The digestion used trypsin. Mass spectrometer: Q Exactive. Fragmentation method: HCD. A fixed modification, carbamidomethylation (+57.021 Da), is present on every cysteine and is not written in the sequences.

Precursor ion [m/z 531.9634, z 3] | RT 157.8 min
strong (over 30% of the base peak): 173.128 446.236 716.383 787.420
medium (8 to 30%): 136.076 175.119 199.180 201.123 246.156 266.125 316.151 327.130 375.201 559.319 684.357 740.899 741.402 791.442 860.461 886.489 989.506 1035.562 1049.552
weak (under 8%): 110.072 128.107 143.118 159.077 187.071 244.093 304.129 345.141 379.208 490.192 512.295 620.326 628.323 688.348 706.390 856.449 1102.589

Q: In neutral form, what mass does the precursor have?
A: It is 1592.868 Da, since (m/z − 1.00728) × 3 gives that value.

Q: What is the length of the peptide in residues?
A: 15 residues long.

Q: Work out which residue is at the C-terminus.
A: R (arginine).

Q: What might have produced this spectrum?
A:
#1 LLGAHLEGPFLAEAR: 99%

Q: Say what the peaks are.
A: 110.072 (imm. H); 175.119 (y1+); 199.180 (a2+); 246.156 (y2+); 266.125 (internal-GAH); 375.201 (y3+); 379.208 (internal-LGAH); 446.236 (y4+); 559.319 (y5+); 620.326 (y11++); 684.357 (y13++); 706.390 (y6+); 740.899 (y14++); 741.402 (y14++ M+1); 791.442 (b8+); 860.461 (y8+); 989.506 (y9+); 1035.562 (b10+); 1102.589 (y10+)

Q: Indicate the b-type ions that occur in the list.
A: b8 and b10.